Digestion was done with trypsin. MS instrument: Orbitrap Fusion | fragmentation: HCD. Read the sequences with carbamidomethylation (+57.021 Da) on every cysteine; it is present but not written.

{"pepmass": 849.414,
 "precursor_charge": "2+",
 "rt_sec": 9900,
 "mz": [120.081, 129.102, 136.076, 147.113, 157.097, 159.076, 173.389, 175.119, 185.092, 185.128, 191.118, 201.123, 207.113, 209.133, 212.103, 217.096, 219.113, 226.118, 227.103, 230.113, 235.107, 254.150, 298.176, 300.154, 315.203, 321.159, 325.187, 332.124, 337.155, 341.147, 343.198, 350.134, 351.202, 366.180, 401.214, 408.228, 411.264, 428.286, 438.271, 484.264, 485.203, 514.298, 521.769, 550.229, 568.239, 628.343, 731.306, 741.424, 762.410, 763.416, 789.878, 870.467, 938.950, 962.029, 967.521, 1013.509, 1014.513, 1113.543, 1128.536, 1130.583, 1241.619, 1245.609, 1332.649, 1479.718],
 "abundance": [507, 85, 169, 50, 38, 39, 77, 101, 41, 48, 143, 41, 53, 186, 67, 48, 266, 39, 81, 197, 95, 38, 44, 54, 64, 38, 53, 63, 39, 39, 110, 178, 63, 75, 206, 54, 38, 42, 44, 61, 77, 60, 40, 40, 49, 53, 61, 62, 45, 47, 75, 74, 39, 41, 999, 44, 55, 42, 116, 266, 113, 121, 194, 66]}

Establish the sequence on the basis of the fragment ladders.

The neutral mass is 1696.813 Da for the 2+ precursor at m/z 849.414.

y-ion series, C-terminus onward, starting at 19.018 (water plus a proton):
y1 175.119: +156.101 = R
y3 401.214: +226.095 = perhaps E + P (order unknown)
y4 514.298: +113.084 = L/I
y5 628.343: +114.045 = N
y6 741.424: +113.081 = L/I
y7 870.467: +129.043 = E
y8 967.521: +97.054 = P
y9 1130.583: +163.062 = Y
y10 1245.609: +115.026 = D
y11 1332.649: +87.040 = S
y12 1479.718: +147.069 = F
Remainder from the last y ion to MH+: 218.10 = perhaps A + F (order unknown)

b series, read from the N-terminus, starting from a proton (1.007):
b2 219.113: +218.106 = perhaps A + F (order unknown)
b3 366.180: +147.067 = F
b5 568.239: +202.059 = perhaps A + M, or D + S (order unknown)
b6 731.306: +163.067 = Y

So far the sequence reads (218.106 Da)FSDYPELNL(226.095 Da)R, with masses in place of the unread parts. Any L could be I.

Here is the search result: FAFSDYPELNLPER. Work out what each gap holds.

218.106 = FA (calculated 218.106)
226.095 = PE (calculated 226.095)
Its calculated mass is 1696.810 Da, and the precursor gives 1696.813.

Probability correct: 0.99
What each peak is: imm(F) (120.08) | imm(Y) (136.08) | y1 (175.12) | a2 (191.12) | int(FS-CO) (207.11) | int(FS-H2O) (217.10) | b2 (219.11) | int(PE) (227.10) | int(FS) (235.11) | int(NLP) (325.19) | int(FSD-H2O) (332.12) | int(FSD) (350.13) | b3 (366.18) | y3 (401.21) | int(LNLP) (438.27) | y8^2+ (484.26) | y4 (514.30) | b5-H2O (550.23) | b5 (568.24) | y5 (628.34) | b6 (731.31) | y6 (741.42) | y7 (870.47) | y8 (967.52) | y9 (1130.58) | y10 (1245.61) | y11 (1332.65) | y12 (1479.72)